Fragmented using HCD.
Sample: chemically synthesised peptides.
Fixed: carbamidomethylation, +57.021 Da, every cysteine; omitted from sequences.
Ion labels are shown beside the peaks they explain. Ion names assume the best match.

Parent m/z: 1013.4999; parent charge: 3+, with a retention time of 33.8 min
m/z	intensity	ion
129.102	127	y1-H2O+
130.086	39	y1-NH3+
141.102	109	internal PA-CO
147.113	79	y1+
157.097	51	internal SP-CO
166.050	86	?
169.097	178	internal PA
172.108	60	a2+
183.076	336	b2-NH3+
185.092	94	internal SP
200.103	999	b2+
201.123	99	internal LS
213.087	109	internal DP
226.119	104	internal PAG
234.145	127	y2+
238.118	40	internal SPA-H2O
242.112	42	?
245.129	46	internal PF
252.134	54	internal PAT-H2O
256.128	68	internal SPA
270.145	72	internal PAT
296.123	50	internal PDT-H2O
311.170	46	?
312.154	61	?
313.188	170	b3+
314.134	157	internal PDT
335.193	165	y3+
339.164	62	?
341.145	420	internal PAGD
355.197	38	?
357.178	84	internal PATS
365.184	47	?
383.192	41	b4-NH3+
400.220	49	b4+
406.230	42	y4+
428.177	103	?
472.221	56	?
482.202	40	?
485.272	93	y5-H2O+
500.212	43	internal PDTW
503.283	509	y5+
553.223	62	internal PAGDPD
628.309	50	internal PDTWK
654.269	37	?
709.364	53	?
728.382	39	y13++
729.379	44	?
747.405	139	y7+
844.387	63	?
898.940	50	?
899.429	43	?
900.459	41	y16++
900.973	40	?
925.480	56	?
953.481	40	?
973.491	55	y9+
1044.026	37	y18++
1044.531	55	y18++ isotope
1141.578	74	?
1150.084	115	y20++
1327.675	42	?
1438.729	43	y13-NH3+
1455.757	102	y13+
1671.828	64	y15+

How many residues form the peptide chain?
It contains 28 residues.

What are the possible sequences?
1) AQLSPAGDPDTWKTDQRPTPEPFPATSK | very strong

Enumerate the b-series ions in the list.
b2, b3 and b4.

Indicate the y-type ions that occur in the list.
y1, y2, y3, y4, y5, y7, y9, y13, y15, y16, y18 and y20.

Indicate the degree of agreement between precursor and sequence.
The m/z calculates to 1013.5000, so the error is -0.1 ppm.

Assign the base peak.
The ion b2+ accounts for m/z 200.103: the first 2 residues (AQ), charge 1+.